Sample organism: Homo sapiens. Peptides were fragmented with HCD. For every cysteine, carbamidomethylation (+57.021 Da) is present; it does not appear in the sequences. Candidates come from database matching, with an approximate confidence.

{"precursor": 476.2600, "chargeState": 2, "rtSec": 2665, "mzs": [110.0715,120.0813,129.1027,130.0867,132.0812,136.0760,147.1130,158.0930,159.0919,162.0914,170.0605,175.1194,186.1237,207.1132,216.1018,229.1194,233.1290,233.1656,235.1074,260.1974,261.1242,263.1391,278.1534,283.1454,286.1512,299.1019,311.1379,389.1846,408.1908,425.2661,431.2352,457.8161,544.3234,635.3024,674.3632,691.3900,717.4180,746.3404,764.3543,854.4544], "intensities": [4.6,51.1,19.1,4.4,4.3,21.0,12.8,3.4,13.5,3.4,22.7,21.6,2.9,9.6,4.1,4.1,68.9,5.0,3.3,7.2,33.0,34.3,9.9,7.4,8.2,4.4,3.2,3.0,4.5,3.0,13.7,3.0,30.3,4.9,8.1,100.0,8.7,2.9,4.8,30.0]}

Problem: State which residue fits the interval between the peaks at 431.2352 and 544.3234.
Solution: Gap 113.0882: leucine or isoleucine (L/I), residue mass 113.0841.

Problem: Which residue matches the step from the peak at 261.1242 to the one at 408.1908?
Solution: Gap of 147.0666 observed, consistent with residue mass 147.0684 for phenylalanine (F).

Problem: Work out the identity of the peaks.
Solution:
y1+: 175.12
y3+: 431.24
y4+: 544.32
y5+: 691.39
y6+: 854.45
b2+: 261.12
b3+: 408.19
y1-NH3+: 158.09
y2-NH3+: 286.15
y5-NH3+: 674.36
a2+: 233.13
internal YF-CO: 283.15
internal YF: 311.14
imm. F: 120.08
imm. Y: 136.08

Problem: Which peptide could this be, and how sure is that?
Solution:
  PYFLQQR (prob. 90%)

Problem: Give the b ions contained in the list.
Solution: b2 and b3.

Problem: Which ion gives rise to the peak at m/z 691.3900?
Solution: The signal at m/z 691.3900 corresponds to y5+, namely the last 5 residues (FLQQR), charge 1+.

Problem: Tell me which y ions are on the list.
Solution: y1, y3, y4, y5 and y6.